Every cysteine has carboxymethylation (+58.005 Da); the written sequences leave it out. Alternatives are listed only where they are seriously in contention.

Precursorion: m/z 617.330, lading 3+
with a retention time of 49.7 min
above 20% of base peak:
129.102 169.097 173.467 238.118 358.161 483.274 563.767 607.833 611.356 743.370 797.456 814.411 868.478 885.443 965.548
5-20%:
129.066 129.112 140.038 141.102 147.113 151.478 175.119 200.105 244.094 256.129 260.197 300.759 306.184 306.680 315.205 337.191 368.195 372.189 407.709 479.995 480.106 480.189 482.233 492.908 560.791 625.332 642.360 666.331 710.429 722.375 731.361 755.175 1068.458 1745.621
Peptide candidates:
1. DQTKAQAAAPASVPAQAPK (secure)
Modified residues: none
Elemental formula: C79H132N24O27
Theoretical neutral mass: 1848.9694 Da
Share of listed intensity explained: 63%
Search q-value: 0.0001
Taxon: Homo sapiens
Neutral mass: 1848.968 Da
Order not fixed by the main ion series: D1-Q2, T3-A7, P14-Q16, A17-P18
Annotated peaks:
* 147.113 = y(1)
* 315.205 = y(3)
* 611.356 = y(6)
* 306.184 = y(6)^2
* 710.429 = y(7)
* 797.456 = y(8)
* 868.478 = y(9)
* 965.548 = y(10)
* 483.274 = y(10)^2
* 244.094 = b(2)
* 743.370 = b(7)
* 372.189 = b(7)^2
* 814.411 = b(8)
* 407.709 = b(8)^2
* 885.443 = b(9)
* 129.102 = y(1)-H2O
* 141.102 = int AP-CO
* 169.097 = int AP
* 200.105 = int AQ
* 238.118 = int PAS-H2O
* 256.129 = int PAS
* 368.195 = int PAQA

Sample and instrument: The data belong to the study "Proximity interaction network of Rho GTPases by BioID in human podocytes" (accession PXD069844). Sampled organism(s): Homo sapiens. Conditions of this sample: material: immortalized podocytes, streptavidin pulldown; treatment: BioID bait Cdc42; genotype: wild type. For digestion, trypsin was used. Mass spectrometer used: Orbitrap Fusion.